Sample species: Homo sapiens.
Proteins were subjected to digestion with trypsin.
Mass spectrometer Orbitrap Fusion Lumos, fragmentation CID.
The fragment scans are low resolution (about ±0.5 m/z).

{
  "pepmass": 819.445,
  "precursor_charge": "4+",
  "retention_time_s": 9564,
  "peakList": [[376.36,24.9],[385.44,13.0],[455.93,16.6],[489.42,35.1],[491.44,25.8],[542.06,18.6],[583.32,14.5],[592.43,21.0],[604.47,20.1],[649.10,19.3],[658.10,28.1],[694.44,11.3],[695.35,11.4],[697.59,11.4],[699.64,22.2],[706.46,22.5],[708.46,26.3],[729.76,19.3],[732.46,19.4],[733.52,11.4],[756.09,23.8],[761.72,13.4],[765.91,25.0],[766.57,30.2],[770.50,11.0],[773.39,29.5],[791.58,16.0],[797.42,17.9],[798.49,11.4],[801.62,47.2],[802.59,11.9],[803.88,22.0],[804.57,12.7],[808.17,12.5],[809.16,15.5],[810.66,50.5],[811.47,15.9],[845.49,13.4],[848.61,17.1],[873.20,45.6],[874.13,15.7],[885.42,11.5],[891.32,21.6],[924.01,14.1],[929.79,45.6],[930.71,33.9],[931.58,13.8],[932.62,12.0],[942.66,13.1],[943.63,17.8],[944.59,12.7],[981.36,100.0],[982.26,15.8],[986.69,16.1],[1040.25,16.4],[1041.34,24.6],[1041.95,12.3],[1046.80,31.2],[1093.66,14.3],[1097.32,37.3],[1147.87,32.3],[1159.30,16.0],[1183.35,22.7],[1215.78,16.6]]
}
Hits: no reliable match